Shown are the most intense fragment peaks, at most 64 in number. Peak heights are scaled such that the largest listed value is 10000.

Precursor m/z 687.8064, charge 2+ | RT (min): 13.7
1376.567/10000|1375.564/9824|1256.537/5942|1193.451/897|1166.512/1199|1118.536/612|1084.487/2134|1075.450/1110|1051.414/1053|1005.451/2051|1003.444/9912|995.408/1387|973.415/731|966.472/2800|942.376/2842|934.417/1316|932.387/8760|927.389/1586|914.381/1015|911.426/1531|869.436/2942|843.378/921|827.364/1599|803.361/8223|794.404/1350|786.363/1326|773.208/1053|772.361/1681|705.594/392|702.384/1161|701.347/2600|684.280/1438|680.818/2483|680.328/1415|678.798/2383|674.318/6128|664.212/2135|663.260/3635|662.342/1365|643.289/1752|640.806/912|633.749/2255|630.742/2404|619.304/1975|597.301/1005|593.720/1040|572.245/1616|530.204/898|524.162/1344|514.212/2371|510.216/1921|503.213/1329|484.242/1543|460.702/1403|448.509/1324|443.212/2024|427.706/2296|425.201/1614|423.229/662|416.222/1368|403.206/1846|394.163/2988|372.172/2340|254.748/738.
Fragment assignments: 403.206 y(5), 674.318 y(8) +GDV, 803.361 y(9) +E, 1003.444 y(11) +AE, 372.172 b(3) +EEL, 443.212 b(4) +A, 572.245 b(5) +E, 914.381 y(10)-H2O, 425.201 b(4)-H2O, 678.798 parent-H2O++
First choice: EELAEEGDVGGGGR (90%)
Mods: none; Mass error: -5.6 ppm; Explained intensity: 24%; Taxon: Periconia digitata

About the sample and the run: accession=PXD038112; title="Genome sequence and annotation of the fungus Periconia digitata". The sample material stems from Periconia digitata. Sample details: strain: Y3 (CNCM I-4278); material: mycelium. The peptides result from digestion with trypsin. These spectra were measured on timsTOF Pro.